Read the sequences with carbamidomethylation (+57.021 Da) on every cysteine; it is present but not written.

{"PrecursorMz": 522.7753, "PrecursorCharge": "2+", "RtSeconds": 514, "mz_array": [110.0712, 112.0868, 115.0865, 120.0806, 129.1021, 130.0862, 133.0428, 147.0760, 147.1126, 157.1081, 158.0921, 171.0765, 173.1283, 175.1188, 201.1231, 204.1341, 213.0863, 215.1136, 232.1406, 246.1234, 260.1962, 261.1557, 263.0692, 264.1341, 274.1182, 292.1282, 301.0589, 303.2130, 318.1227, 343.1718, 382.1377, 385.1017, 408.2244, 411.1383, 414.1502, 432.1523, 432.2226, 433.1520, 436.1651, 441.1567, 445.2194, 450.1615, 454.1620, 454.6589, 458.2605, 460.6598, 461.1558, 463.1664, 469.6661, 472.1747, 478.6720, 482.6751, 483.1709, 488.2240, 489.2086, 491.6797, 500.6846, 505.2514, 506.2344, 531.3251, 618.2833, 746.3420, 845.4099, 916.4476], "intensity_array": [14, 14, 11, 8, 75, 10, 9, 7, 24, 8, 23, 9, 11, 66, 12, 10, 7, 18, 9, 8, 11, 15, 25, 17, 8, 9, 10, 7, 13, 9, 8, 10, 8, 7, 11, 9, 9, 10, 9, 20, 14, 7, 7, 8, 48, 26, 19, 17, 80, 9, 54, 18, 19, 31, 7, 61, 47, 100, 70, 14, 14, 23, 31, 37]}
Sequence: KAVQADQER
Confidence in the match: high
PTMs: none | Precursor mass error: +0.1 ppm | Bonds covered: 6 of 8 | Residues whose order the peaks leave open: A5-D6, Q7-E8
Interpreted peaks: 112.0868: R-NH3 immonium, 157.1081: y1-H2O, 158.0921: y1-NH3, 175.1188: y1, 432.2226: y3, 618.2833: y5, 746.3420: y6, 845.4099: y7, 916.4476: y8

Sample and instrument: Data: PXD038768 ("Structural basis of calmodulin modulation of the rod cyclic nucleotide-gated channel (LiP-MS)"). The sample analysed here came from Bos taurus. Sample details: material: rod outer segment membranes. The proteins were cleaved with trypsin. Fragmentation was carried out by HCD, with Orbitrap Exploris 480 as the instrument.